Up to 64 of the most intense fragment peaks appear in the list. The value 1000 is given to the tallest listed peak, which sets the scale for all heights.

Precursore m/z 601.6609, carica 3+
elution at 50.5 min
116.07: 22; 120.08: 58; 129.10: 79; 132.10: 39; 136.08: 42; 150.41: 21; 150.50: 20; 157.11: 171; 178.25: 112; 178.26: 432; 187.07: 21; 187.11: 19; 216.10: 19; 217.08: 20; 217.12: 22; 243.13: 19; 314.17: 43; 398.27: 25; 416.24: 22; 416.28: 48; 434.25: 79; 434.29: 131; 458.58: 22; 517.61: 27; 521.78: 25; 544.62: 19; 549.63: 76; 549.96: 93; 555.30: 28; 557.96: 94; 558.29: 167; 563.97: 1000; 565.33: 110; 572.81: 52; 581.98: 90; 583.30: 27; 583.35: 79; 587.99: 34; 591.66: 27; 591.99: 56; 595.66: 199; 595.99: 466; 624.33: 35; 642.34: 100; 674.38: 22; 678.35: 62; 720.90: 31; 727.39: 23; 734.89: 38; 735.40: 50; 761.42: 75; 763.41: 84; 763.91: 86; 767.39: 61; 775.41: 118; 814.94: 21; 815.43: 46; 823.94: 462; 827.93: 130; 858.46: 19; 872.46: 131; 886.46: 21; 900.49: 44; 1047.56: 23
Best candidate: RPPGFSPFRSSRIGEI
Posterior probability: 0.99
Modified residues: none
Formula: C81H127N25O22
Calculated monoisotopic mass: 1801.9588 Da
Precursor error: +1.2 ppm
Intensity explained: 43%
Bond coverage: 8 of 15
Source protein: Kininogen-1 (KNG1, P01042)
Species: Homo sapiens
Identified fragments: immonium F (120.08) | y1 (132.10) | y2-18 (243.13) | b9^2 (521.78) | y15^3 (549.63) | y15^3 13C (549.96) | b5 (555.30) | y10-17^2 (572.81) | prec-18^3 (595.66) | prec-17^3 (595.99) | b6-18 (624.33) | b6 (642.34) | y6 (674.38) | b12-17^2 (678.35) | b13-17^2 (734.89) | b13-17^2 13C (735.40) | y7 (761.42) | b14-17^2 (763.41) | b14-17^2 13C (763.91) | y14^2 (775.41) | y15-18^2 (814.94) | y15-17^2 (815.43) | y15^2 (823.94) | b15-17^2 (827.93) | a8 (858.46) | b8 (886.46) | y8-17 (900.49) | y9-17 (1047.56)

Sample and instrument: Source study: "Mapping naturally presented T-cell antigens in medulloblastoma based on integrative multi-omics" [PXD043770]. Taxon: Homo sapiens. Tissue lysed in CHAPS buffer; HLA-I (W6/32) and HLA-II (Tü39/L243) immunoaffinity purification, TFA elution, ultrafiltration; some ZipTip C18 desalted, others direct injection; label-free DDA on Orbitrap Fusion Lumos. Experimental condition: material: brain tumor tissue; clinical group: medulloblastoma; extract: HLA class II immunoprecipitation (Tü39 and L243). Prep note: protease digestion skipped. The fragmentation method was HCD, and the measurements were made on Orbitrap Fusion Lumos.